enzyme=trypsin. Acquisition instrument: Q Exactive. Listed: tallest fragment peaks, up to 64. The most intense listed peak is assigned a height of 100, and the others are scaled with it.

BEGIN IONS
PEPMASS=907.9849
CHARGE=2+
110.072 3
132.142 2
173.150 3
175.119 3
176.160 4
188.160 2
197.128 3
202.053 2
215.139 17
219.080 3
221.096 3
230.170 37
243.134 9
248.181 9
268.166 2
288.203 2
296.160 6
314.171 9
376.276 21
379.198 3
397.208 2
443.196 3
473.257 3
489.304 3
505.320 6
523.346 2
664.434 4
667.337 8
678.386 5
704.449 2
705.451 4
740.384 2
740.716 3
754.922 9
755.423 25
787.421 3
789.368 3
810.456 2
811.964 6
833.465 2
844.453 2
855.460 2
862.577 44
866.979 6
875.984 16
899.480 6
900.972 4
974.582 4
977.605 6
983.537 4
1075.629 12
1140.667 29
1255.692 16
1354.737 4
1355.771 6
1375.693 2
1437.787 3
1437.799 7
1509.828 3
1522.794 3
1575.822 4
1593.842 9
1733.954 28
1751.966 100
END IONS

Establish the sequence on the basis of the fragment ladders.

The precursor at m/z 907.9849 with charge 2+ has a neutral mass of 1813.955 Da.

y ladder (C-terminus first), start = water + proton (19.018):
y1 376.276: +357.258 = K(+229.16)
y2 505.320: +129.044 = E
y3 862.577: +357.257 = K(+229.16)
y4 977.605: +115.028 = D
y5 1140.667: +163.062 = Y
y6 1255.692: +115.025 = D
Remaining mass between the last y ion and MH+: 559.27 = a gap that this step does not resolve

b series, read from the N-terminus, starting from a proton (1.007):
b2 243.134: +242.127 = a gap consistent with E + L/I
b3 314.171: +71.037 = A

b 314.171 plus y 1255.692 differs from the neutral mass plus two protons by 246.11 = a gap consistent with M(+15.99) + V

Putting the steps together: (242.127 Da)A(246.11 Da)DYDK(+229.16)EK(+229.16). This is not a full sequence.

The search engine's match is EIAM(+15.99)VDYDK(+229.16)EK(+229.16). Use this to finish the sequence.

The gap of 242.127 is EI, calculated 242.127.
The gap of 246.11 is M(+15.99)V, calculated 246.104.
Total: 1813.954 Da calculated, 1813.955 Da from the precursor.

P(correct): 99%
Peak identities:
y1: 376.28
y2: 505.32
y3: 862.58
y4: 977.61
y5: 1140.67
y6: 1255.69
b2: 243.13
b3: 314.17
y8-CH4SO: 1437.80
b3-H2O: 296.16
b4-CH4SO: 397.21
b4-H2O: 443.20
b10-CH4SO: 1375.69
a2: 215.14
p-CH4SO²⁺: 875.98
intact tag: 230.17